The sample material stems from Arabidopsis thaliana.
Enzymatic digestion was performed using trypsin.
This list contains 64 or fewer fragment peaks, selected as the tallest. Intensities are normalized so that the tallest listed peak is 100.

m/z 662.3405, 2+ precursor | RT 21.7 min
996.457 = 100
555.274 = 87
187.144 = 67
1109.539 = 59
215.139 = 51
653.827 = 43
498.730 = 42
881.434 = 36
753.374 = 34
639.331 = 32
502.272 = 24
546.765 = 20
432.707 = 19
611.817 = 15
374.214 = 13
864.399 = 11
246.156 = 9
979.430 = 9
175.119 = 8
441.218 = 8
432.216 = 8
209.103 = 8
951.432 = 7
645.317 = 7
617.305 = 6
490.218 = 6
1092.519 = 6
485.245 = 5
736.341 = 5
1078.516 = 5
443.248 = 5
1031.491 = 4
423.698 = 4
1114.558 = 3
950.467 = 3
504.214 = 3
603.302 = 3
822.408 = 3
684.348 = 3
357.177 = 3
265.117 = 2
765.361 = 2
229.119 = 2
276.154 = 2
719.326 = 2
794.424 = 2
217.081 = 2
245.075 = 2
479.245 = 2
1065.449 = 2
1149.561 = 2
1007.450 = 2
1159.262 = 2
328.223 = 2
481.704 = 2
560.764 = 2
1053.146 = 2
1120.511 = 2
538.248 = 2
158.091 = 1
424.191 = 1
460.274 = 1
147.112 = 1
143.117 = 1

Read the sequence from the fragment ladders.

The neutral mass is 1322.666 Da for the 2+ precursor at m/z 662.3405.

With water plus a proton (19.018) as the starting point, the y ladder from the C-terminus reads:
y1 175.119: +156.101 = R
y2 246.156: +71.037 = A
y3 374.214: +128.058 = Q
y4 502.272: +128.058 = Q
y5 639.331: +137.059 = H
y6 753.374: +114.043 = N
y7 881.434: +128.060 = Q
y8 996.457: +115.023 = D
y9 1109.539: +113.082 = L/I
Step from the final y ion to the whole peptide (MH+): 214.13 = tentatively L/I + T, order unknown

b series, read from the N-terminus, starting from a proton (1.007):
b2 215.139: +214.132 = tentatively L/I + T, order unknown
b3 328.223: +113.084 = L/I
b4 443.248: +115.025 = D
b 822.408: +379.160 = a gap that this step does not resolve
b 950.467: +128.059 = Q
b 1078.516: +128.049 = Q
b 1149.561: +71.045 = A
Beyond the last b ion, up to the whole peptide (MH+, less water): 156.10 = R

Result: [214.132 Da]LDQNHQQAR, incomplete where a mass is shown. Any L could be I.

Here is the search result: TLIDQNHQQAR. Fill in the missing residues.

- TL: calculated 214.132, observed 214.132
The peptide's calculated mass is 1322.669 Da.

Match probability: 0.99
Fragment matches:
y1-NH3: 158.09
y1: 175.12
a2: 187.14
b2: 215.14
int. ID: 229.12
y2: 246.16
b3: 328.22
int. IDQ: 357.18
y3: 374.21
y7-NH3++: 432.71
y7++: 441.22
b4: 443.25
y4-NH3: 485.25
y8-NH3++: 490.22
y8++: 498.73
y4: 502.27
y9-NH3++: 546.77
y9++: 555.27
y10-NH3++: 603.30
y10++: 611.82
y5: 639.33
precursor-NH3++: 653.83
y6-NH3: 736.34
y6: 753.37
b7: 822.41
y7-NH3: 864.40
y7: 881.43
b8: 950.47
y8-NH3: 979.43
y8: 996.46
b9: 1078.52
y9-NH3: 1092.52
y9: 1109.54
b10: 1149.56